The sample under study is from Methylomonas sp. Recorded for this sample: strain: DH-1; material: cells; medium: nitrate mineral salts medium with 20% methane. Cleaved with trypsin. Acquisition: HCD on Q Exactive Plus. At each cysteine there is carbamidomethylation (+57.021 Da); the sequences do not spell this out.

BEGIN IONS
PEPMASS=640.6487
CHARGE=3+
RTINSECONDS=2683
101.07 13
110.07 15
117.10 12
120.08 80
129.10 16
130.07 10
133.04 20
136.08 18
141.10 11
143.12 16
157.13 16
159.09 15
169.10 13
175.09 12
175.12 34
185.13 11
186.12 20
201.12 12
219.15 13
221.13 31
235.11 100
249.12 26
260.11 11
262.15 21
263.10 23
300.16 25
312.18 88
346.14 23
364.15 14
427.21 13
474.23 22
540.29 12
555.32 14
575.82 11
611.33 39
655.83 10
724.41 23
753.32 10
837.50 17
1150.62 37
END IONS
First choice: DFTFVCPSELIALDHR
Assignment confidence: 0.99
Modified residues: only the fixed ones
Formula: C86H130N22O26S
Precursor error: -0.2 ppm
Matched intensity: 72%
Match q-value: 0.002
Termini: one end was not made by the enzyme
Order not fixed by the main ion series: D1-F2, F4-V5, P7-E9, L13-D14
Annotated peaks:
y1 175.12
y2 312.18
y4 540.29
y5 611.33
y6 724.41
y7 837.50
y10 1150.62
y10^2+ 575.82
y11^2+ 655.83
b2 263.10
b3 364.15
b3-H2O 346.14
a2 235.11
int. IA-CO 157.13
int. IA 185.13
int. FT-CO 221.13
int. FT 249.12
int. VC 260.11
int. ALD 300.16
immonium H 110.07
immonium F 120.08
immonium C(cam) 133.04